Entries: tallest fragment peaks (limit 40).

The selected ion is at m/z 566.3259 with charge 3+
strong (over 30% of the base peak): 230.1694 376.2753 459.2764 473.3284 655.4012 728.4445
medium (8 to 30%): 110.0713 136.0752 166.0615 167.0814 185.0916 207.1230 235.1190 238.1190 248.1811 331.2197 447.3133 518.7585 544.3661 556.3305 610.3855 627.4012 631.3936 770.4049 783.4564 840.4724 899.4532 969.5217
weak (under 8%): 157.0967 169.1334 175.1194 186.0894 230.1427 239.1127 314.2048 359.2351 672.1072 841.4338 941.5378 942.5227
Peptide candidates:
* [TMT6plex]-TQPVQGEPSAPK[TMT6plex], very high
PTMs: a TMT 6/10/11-plex tag on the N-terminus and a TMT 6/10/11-plex tag on K12 | Elemental formula: C69[13C]8H127N17[15N]2O23 | Matched intensity: 66% | Taxon: Homo sapiens | Measured neutral mass: 1695.956 Da | Order not fixed by the main ion series: none
Marked peaks: int(PS-CO) 157.0967; int(PS-H2O) 167.0814; int(PS) 185.0916; int(QG) 186.0894; intact tag 230.1694; b1 331.2197; y1 376.2753; b2 459.2764; y2 473.3284; y3 544.3661; b3 556.3305; a4 627.4012; y4 631.3936; b4 655.4012; y5 728.4445; b5 783.4564; b6 840.4724; b7 969.5217

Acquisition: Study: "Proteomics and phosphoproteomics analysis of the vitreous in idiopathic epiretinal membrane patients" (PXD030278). Sample: Homo sapiens. Vitreous lysed with protease and phosphatase inhibitors, acetone-precipitated, trypsin-digested, TMT-labelled, high-pH RP fractionated into 9 fractions, IMAC phosphopeptide enrichment; nanoLC-MS/MS on Orbitrap Exploris 480 with FAIMS, DDA HCD. Recorded for this sample: material: vitreous humor. The digesting enzyme was trypsin. Fragment spectra were generated by HCD and measured on Orbitrap Exploris 480.